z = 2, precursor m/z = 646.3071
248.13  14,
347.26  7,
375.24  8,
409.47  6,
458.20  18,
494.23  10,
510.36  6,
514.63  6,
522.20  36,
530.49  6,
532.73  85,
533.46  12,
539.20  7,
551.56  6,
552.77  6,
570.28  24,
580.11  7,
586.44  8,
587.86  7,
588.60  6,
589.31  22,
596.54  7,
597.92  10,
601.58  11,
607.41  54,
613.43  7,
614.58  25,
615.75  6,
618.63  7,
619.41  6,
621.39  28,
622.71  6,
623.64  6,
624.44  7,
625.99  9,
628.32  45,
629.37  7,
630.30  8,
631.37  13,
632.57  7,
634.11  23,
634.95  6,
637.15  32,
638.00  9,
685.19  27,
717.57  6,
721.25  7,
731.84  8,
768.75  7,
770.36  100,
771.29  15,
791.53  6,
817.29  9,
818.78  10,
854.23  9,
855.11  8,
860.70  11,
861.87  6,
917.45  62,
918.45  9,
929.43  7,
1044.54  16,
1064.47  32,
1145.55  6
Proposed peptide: GGIFM(ox)YPFDTK - 0.99
Mods: oxidation on M5
Theoretical neutral mass: 1290.5955 Da
Intensity explained: 54%
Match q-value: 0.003
Observed mass: 1290.600 Da
What each peak is: y2 (248.13); a4 (347.26); b4 (375.24); a5 (494.23); y4 (510.36); b5 (522.20); y8^2+ (532.73); y5-H2O or y9^2+ (589.31); y5 (607.41); precursor-H2O^2+ (637.15); b6 (685.19); y6 (770.36); y6 isotope (771.29); y7 (917.45); y7 isotope (918.45); b8 (929.43); b9 (1044.54); y8 (1064.47); b10 (1145.55)

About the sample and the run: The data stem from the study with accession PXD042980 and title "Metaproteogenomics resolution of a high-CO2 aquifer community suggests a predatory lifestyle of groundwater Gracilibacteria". Conditions of this sample: organism: groundwater microbial community; material: filtered groundwater biomass; setting: high-CO2 cold-water geyser groundwater; extract: SDS protein extract, in-gel tryptic digest. The protease used was trypsin. Data were collected with CID fragmentation on LTQ Orbitrap Elite. The fragment scans are low resolution (about ±0.5 m/z).